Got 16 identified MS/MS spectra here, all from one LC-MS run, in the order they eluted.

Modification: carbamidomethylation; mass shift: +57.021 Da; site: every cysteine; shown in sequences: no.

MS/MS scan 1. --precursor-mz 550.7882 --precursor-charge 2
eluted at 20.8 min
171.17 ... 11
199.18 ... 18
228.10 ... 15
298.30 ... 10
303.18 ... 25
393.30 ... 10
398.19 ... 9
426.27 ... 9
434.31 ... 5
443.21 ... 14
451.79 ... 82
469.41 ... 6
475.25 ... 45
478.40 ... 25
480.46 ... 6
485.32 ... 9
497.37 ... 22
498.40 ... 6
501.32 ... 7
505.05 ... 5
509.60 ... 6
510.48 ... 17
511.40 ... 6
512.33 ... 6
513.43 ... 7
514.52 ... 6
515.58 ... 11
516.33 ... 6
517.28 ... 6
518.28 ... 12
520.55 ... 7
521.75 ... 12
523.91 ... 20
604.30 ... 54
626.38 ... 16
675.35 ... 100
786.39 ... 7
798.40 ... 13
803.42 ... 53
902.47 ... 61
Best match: VVVQAEQGDR
Probability correct: 99%
Not ruled out: -
Precursor mass error: -0.3 ppm
Bond coverage: 6 of 9
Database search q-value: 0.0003
Stretches of unproven order: Q7-R10
Peak labels: 171.17 (a2); 199.18 (b2); 298.30 (b3); 393.30 (y7-H2O++); 426.27 (b4); 451.79 (y8++); 469.41 (a5); 475.25 (y4); 497.37 (b5); 498.40 (b5 iso1); 501.32 (y9++); 604.30 (y5); 626.38 (b6); 675.35 (y6); 786.39 (y7-NH3); 803.42 (y7); 902.47 (y8)

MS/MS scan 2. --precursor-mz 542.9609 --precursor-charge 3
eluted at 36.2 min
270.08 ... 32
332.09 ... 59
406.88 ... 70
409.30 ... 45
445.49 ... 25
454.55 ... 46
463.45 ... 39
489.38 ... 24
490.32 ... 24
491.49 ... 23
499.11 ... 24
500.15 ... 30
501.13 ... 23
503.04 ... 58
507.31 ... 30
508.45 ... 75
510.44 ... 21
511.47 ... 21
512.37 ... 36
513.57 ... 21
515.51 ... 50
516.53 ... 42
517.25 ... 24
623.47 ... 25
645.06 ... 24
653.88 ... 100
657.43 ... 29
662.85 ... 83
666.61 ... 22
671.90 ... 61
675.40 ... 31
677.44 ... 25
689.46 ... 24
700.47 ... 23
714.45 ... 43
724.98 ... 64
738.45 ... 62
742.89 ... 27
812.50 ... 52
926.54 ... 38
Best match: AAAAPSASSTPTVIASPK
Probability correct: 90%
Not ruled out: -
Precursor mass error: -1.0 ppm
Bond coverage: 7 of 17
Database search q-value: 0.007
Stretches of unproven order: S6-S9, P11-T12, I14-K18
Peak labels: 406.88 (y8++); 507.31 (b12++); 515.51 (y5); 623.47 (y13++); 671.90 (y14++); 714.45 (b9); 742.89 (y16++); 812.50 (y8)

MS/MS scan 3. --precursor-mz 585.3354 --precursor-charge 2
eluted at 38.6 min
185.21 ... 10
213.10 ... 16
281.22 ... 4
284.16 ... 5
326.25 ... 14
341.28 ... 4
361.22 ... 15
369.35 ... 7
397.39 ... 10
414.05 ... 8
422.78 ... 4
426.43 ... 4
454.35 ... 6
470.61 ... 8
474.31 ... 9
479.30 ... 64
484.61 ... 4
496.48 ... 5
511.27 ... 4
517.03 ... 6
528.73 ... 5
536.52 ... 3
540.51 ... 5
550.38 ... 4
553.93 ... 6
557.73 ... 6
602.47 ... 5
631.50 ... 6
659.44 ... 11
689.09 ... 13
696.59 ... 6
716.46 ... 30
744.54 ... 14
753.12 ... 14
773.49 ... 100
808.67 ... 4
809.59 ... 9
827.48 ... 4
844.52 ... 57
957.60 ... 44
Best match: IVIAGGGQIGER
Probability correct: 99%
Not ruled out: -
Precursor mass error: -0.1 ppm
Bond coverage: 8 of 11
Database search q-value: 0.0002
Stretches of unproven order: I1-V2, G10-R12
Peak labels: 185.21 (a2); 213.10 (b2); 326.25 (b3); 361.22 (y3); 369.35 (a4); 397.39 (b4); 422.78 (y9++); 426.43 (a5); 454.35 (b5); 474.31 (y4); 479.30 (y10++); 511.27 (b6); 540.51 (a7); 550.38 (b7-H2O); 602.47 (y5); 659.44 (y6); 696.59 (b8); 716.46 (y7); 773.49 (y8); 809.59 (b9); 827.48 (y9-NH3); 844.52 (y9); 957.60 (y10)

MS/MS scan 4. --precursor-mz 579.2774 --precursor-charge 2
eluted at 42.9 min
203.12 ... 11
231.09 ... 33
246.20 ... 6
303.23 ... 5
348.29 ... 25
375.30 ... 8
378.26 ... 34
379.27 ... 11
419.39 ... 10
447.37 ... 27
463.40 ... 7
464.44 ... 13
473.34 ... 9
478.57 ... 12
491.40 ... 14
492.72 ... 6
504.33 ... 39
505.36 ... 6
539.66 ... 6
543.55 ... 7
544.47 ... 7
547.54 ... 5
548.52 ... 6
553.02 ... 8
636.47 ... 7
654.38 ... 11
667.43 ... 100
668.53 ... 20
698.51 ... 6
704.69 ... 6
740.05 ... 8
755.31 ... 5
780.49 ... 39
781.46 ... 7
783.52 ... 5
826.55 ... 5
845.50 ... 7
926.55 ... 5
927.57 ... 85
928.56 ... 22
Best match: TEFLYEEAR
Probability correct: 99%
Not ruled out: -
Precursor mass error: +0.2 ppm
Bond coverage: 6 of 8
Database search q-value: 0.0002
Stretches of unproven order: T1-E2, A8-R9
Peak labels: 203.12 (a2); 231.09 (b2); 246.20 (y2); 375.30 (y3); 378.26 (b3); 379.27 (b3 iso1); 463.40 (a4); 464.44 (y7++); 473.34 (b4-H2O); 491.40 (b4); 504.33 (y4); 505.36 (y4 iso1); 636.47 (b5-H2O); 654.38 (b5); 667.43 (y5); 668.53 (y5 iso1); 780.49 (y6); 781.46 (y6 iso1); 783.52 (b6); 927.57 (y7); 928.56 (y7 iso1)

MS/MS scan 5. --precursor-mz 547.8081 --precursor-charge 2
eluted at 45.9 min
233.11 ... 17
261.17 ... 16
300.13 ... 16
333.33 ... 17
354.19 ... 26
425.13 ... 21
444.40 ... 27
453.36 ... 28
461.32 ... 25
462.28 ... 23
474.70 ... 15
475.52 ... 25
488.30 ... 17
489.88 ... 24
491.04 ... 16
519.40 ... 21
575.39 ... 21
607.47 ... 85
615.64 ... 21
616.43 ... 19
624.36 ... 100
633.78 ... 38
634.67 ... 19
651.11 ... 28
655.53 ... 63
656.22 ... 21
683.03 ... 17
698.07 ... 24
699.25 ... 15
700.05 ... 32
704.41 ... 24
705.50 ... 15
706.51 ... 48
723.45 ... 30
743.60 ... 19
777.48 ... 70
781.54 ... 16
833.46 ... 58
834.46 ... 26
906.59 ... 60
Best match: STEAVYLLAK
Probability correct: 99%
Not ruled out: -
Precursor mass error: -0.3 ppm
Bond coverage: 5 of 9
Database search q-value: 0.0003
Stretches of unproven order: S1-T2, L7-K10
Peak labels: 300.13 (b3-H2O); 444.40 (y4); 488.30 (b5); 607.47 (y5); 706.51 (y6); 777.48 (y7); 906.59 (y8)

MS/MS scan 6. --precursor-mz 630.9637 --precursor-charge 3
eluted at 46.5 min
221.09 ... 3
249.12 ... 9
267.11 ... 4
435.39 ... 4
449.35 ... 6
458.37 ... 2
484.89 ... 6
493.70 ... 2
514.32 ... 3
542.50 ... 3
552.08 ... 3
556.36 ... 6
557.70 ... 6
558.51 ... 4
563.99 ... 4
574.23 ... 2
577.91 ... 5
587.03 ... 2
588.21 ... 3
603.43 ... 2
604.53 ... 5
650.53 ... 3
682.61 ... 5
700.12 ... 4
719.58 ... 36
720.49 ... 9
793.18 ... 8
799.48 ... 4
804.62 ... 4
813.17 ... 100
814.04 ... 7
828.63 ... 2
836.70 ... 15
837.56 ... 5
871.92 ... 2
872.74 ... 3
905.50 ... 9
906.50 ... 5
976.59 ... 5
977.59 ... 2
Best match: EHPEVWHAWVSEDAAK
Probability correct: 99%
Not ruled out: -
Precursor mass error: -0.2 ppm
Bond coverage: 6 of 15
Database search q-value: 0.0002
Stretches of unproven order: E1-H2, P3-E4, W6-H7, V10-K16
Peak labels: 249.12 (b2-H2O); 458.37 (b7++); 587.03 (b9++); 603.43 (y6-NH3); 650.53 (y11++); 700.12 (y12++); 719.58 (y7); 720.49 (y7 iso1); 813.17 (y14++); 905.50 (y8); 906.50 (y8 iso1); 976.59 (y9); 977.59 (y9 iso1)

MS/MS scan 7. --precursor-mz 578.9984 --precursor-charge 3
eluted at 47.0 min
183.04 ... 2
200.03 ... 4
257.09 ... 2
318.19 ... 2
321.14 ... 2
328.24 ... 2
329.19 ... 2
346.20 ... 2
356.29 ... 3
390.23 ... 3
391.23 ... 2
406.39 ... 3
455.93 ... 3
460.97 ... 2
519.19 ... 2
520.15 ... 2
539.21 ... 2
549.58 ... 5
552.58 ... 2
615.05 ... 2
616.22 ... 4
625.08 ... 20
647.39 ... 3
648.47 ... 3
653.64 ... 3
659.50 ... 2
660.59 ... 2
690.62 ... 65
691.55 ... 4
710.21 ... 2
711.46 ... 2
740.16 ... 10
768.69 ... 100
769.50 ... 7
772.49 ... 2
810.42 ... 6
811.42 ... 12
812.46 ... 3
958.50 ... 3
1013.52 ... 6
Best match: AQGVMQPIVVRPIGGGR
Probability correct: 99%
Not ruled out: -
Precursor mass error: +0.6 ppm
Bond coverage: 8 of 16
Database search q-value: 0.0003
Stretches of unproven order: A1-Q2, P7-I8, V10-I13, G14-R17
Peak labels: 183.04 (b2-NH3); 200.03 (b2); 257.09 (b3); 346.20 (y4); 356.29 (b4); 406.39 (y8++); 455.93 (y9++); 615.05 (b6); 625.08 (y12++); 690.62 (y13++); 740.16 (y14++); 768.69 (y15++); 811.42 (y8); 812.46 (y8 iso1)

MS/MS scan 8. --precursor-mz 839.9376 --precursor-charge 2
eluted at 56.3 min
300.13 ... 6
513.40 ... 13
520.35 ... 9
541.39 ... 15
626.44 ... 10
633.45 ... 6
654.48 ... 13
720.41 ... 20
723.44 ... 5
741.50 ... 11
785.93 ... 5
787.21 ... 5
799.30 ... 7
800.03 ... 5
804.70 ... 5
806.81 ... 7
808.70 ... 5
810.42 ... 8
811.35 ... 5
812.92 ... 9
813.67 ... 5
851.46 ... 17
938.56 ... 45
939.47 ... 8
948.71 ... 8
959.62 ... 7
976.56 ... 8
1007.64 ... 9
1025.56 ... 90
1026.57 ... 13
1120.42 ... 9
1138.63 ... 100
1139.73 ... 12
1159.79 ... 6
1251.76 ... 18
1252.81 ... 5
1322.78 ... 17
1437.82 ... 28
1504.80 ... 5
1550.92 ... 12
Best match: KIDAILSSMTITDDR
Probability correct: 99%
Not ruled out: -
Precursor mass error: -0.1 ppm
Bond coverage: 10 of 14
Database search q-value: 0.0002
Stretches of unproven order: T10-D14
Peak labels: 513.40 (a5 or y9++); 541.39 (b5); 626.44 (y11++ or a6); 654.48 (b6); 720.41 (y6); 723.44 (b7-H2O); 741.50 (b7); 810.42 (b8-H2O); 851.46 (y7); 938.56 (y8); 939.47 (y8 iso1); 959.62 (b9); 1025.56 (y9); 1026.57 (y9 iso1); 1138.63 (y10); 1139.73 (y10 iso1); 1251.76 (y11); 1252.81 (y11 iso1); 1322.78 (y12); 1437.82 (y13); 1504.80 (b14); 1550.92 (y14)

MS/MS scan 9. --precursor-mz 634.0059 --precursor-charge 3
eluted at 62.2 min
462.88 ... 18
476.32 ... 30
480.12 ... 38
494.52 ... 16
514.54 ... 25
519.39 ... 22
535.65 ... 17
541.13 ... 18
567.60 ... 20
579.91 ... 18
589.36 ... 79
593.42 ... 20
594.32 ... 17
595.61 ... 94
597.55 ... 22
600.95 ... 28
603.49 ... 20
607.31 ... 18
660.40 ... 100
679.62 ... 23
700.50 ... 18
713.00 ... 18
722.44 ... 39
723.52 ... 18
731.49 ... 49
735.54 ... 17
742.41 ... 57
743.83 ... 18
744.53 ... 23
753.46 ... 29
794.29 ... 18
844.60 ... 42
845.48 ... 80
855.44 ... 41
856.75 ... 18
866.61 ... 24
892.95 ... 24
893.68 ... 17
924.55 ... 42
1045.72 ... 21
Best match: VADQTNLLSLNAAIEAEK
Probability correct: 99%
Not ruled out: -
Precursor mass error: +0.5 ppm
Bond coverage: 9 of 17
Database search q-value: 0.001
Stretches of unproven order: V1-Q4, T5-L7, E15-K18
Peak labels: 462.88 (b9-H2O++); 476.32 (y4); 480.12 (y9++); 519.39 (b10-H2O++); 579.91 (y11++); 589.36 (y5); 660.40 (y6); 713.00 (b14++); 731.49 (y7); 742.41 (b7); 743.83 (y14++); 845.48 (y8); 855.44 (b8); 924.55 (b9-H2O); 1045.72 (y10)

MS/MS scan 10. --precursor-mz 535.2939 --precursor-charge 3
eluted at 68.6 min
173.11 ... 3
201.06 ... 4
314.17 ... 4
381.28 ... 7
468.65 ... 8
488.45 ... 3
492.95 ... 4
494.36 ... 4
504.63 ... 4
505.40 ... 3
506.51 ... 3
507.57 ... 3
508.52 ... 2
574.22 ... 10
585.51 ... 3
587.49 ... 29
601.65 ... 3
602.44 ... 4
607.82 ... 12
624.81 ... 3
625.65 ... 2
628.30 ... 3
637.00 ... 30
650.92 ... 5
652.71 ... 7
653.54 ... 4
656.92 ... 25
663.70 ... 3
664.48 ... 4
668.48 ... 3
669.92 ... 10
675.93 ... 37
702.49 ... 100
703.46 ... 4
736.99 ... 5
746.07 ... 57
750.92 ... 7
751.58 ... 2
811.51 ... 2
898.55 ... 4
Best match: ISMVFQSFGLLPHK
Probability correct: 99%
Not ruled out: -
Precursor mass error: +0.4 ppm
Bond coverage: 9 of 13
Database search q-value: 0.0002
Stretches of unproven order: F5-Q6, G9-L10, P12-K14
Peak labels: 173.11 (a2); 201.06 (b2); 314.17 (b3-H2O); 381.28 (y3); 468.65 (y12+++); 494.36 (y4); 587.49 (y10++); 637.00 (y11++); 664.48 (y6); 702.49 (y12++); 746.07 (y13++); 811.51 (y7); 898.55 (y8)

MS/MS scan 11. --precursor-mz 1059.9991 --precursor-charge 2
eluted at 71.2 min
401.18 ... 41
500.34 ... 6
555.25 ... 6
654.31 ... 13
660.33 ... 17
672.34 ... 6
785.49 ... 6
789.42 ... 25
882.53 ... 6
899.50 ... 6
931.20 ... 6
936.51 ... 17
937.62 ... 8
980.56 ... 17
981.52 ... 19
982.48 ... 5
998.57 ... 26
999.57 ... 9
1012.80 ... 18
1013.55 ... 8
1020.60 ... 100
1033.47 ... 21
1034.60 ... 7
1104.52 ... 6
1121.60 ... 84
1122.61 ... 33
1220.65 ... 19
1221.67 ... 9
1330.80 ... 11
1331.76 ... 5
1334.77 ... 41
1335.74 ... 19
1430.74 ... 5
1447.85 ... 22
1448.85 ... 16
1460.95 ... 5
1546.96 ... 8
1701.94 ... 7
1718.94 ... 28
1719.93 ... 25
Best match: EEWQVLNVANFECVPER
Probability correct: 99%
Not ruled out: -
Precursor mass error: -0.2 ppm
Bond coverage: 11 of 16
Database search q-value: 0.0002
Stretches of unproven order: W3-Q4, A9-N10, P15-R17
Peak labels: 401.18 (y3); 500.34 (y4); 555.25 (b4-H2O); 654.31 (b5-H2O); 660.33 (y5); 672.34 (b5); 785.49 (b6); 789.42 (y6); 882.53 (b7-NH3); 899.50 (b7); 931.20 (y15++); 936.51 (y7); 937.62 (y7 iso1); 980.56 (b8-H2O); 981.52 (b8-NH3); 982.48 (b8-NH3 iso1); 998.57 (b8); 999.57 (b8 iso1); 1033.47 (y8-NH3); 1034.60 (y8-NH3 iso1); 1104.52 (y9-NH3); 1121.60 (y9); 1122.61 (y9 iso1); 1220.65 (y10); 1221.67 (y10 iso1); 1330.80 (b11); 1331.76 (b11 iso1); 1334.77 (y11); 1335.74 (y11 iso1); 1430.74 (y12-NH3); 1447.85 (y12); 1448.85 (y12 iso1); 1546.96 (y13); 1701.94 (b14-NH3); 1718.94 (b14); 1719.93 (b14 iso1)

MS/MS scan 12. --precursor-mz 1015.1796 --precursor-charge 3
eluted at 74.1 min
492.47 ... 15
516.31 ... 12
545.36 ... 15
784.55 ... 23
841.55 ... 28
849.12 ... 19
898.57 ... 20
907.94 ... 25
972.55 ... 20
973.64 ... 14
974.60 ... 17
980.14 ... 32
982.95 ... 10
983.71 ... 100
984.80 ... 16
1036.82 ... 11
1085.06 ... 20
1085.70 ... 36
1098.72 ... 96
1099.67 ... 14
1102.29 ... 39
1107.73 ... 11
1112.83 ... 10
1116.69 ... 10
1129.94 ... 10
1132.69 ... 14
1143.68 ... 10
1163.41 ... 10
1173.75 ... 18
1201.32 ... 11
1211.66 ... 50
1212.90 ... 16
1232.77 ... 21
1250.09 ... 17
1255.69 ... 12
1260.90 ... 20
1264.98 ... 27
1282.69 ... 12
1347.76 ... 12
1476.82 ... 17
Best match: ALAMEPEVMLFDEPTSALDPELVGEVLK
Probability correct: 90%
Not ruled out: -
Precursor mass error: -0.4 ppm
Bond coverage: 11 of 27
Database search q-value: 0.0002
Stretches of unproven order: A1-E5, P6-V8, P14-A17, P20-V23, G24-K28
Peak labels: 492.47 (y9++); 516.31 (b5); 545.36 (y5); 784.55 (y15++); 841.55 (b8); 849.12 (y16++); 972.55 (b9); 980.14 (y18++); 983.71 (y9); 984.80 (y9 iso1); 1036.82 (y19++); 1085.70 (b10); 1098.72 (y10); 1099.67 (y10 iso1); 1102.29 (y20++); 1211.66 (y11); 1232.77 (b11); 1250.09 (b23++); 1264.98 (y23++); 1347.76 (b12); 1476.82 (b13)

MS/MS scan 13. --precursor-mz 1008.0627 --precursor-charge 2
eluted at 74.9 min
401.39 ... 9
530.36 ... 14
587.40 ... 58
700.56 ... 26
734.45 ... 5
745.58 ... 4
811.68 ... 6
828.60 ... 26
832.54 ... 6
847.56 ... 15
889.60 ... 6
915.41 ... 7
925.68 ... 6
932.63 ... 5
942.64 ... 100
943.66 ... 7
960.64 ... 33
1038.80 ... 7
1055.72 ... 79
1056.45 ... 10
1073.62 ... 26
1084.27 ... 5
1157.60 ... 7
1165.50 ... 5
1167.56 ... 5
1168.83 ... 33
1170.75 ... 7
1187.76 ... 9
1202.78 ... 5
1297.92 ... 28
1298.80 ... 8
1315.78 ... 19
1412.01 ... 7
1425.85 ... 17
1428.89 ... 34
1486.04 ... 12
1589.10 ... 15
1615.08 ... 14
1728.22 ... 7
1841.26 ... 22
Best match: LLAEYQEILNQIGELIR
Probability correct: 99%
Not ruled out: -
Precursor mass error: +0.5 ppm
Bond coverage: 13 of 16
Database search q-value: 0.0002
Stretches of unproven order: L1-E4
Peak labels: 401.39 (y3); 530.36 (y4); 587.40 (y5); 700.56 (y6); 811.68 (y7-NH3); 828.60 (y7); 847.56 (b7); 925.68 (y8-NH3); 932.63 (a8); 942.64 (y8); 960.64 (b8); 1038.80 (y9-NH3); 1055.72 (y9); 1073.62 (b9); 1168.83 (y10); 1170.75 (b10-NH3); 1187.76 (b10); 1297.92 (y11); 1315.78 (b11); 1425.85 (y12); 1428.89 (b12); 1486.04 (b13); 1589.10 (y13); 1615.08 (b14); 1728.22 (b15); 1841.26 (b16)

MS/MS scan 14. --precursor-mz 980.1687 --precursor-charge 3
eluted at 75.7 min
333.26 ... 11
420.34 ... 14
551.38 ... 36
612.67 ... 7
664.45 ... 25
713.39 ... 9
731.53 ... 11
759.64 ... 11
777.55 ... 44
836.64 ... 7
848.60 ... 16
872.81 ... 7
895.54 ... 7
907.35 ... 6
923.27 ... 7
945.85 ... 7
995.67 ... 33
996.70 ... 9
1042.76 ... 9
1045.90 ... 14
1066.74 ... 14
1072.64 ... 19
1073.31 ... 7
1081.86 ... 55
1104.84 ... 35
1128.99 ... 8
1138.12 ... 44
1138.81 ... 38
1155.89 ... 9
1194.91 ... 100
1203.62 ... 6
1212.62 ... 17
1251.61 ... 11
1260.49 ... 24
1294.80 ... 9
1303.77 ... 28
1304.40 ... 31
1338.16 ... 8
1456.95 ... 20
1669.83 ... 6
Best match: GIMLTNTPDVLTESTADLAFALIMSSAR
Probability correct: 90%
Not ruled out: -
Precursor mass error: +0.5 ppm
Bond coverage: 11 of 27
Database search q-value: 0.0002
Stretches of unproven order: G1-T7, P8-V10, L11-A16, D17-L18, S26-R28
Peak labels: 333.26 (y3); 420.34 (y4); 551.38 (y5); 664.45 (y6); 713.39 (b7-H2O); 731.53 (b7); 777.55 (y7); 848.60 (y8); 995.67 (y9); 996.70 (y9 iso1); 1042.76 (b10); 1045.90 (b20++); 1066.74 (y10); 1072.64 (b21-H2O++); 1081.86 (b21++); 1104.84 (y21++); 1138.12 (b22++); 1194.91 (b23++); 1260.49 (b24++); 1294.80 (y12); 1303.77 (b25++); 1338.16 (b26-H2O++)

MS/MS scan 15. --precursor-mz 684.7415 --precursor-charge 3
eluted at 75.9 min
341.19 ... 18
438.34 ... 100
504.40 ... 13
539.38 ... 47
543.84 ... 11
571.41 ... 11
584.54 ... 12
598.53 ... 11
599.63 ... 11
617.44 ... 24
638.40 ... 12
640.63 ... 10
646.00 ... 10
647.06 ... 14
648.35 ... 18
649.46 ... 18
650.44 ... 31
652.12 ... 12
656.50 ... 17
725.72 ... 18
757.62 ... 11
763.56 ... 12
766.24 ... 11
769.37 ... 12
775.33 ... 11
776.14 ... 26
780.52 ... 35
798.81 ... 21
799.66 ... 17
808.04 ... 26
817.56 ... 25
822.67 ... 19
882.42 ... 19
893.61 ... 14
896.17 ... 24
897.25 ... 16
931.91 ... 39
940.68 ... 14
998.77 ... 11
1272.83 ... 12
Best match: TAAFLISIITQLLQTPPPK
Probability correct: 99%
Not ruled out: -
Precursor mass error: -0.2 ppm
Bond coverage: 9 of 18
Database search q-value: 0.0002
Stretches of unproven order: T1-A2, A3-L5, S7-I8, I9-Q11, L13-Q14, P17-K19
Peak labels: 341.19 (y3); 438.34 (y4); 504.40 (b5); 539.38 (y5); 571.41 (b11-H2O++); 617.44 (b6); 650.44 (y6-NH3); 757.62 (b14++); 763.56 (y7-NH3); 766.24 (y14-H2O++); 775.33 (y14++); 780.52 (y7); 808.04 (b15++); 817.56 (b8); 822.67 (y15-H2O++); 893.61 (y8); 896.17 (b17-H2O++ or y16-H2O++); 931.91 (y17-H2O++); 940.68 (y17++); 1272.83 (b12)

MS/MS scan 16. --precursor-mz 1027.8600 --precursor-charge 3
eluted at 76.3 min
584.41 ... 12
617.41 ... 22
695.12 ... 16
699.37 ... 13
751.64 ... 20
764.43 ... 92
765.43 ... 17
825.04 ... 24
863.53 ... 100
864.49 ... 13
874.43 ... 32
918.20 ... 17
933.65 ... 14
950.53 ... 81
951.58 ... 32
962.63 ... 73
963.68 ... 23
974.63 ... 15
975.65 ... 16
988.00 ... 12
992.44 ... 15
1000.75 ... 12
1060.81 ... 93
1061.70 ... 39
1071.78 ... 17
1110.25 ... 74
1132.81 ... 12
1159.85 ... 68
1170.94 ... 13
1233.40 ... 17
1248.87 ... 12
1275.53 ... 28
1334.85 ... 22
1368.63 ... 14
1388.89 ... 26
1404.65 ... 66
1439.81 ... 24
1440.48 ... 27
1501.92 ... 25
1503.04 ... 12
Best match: CPNPDPLGVPDILLM(ox)VSDAVVVFDNLAGK
Probability correct: 90%
Not ruled out: -
Precursor mass error: +0.6 ppm
Bond coverage: 15 of 28
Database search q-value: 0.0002
Stretches of unproven order: C1-D5, P6-V9, P10-L13, D24-L26, G28-K29
Peak labels: 584.41 (b5); 617.41 (y6); 695.12 (b13++); 751.64 (b14++); 764.43 (y7); 765.43 (y7 iso1); 825.04 (b15++); 863.53 (y8); 864.49 (y8 iso1); 874.43 (b16++); 918.20 (b17++); 950.53 (b9); 951.58 (b9 iso1); 962.63 (y9); 963.68 (y9 iso1); 975.65 (b18++); 1060.81 (b20++); 1061.70 (y10); 1110.25 (b21++); 1132.81 (y11); 1159.85 (b22++); 1233.40 (b23++); 1334.85 (y13); 1388.89 (b13); 1404.65 (b26++); 1439.81 (b27++); 1501.92 (b14); 1503.04 (b14 iso1)

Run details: Enzyme: trypsin. Low-resolution MS/MS; allow 0.5 m/z on fragment masses.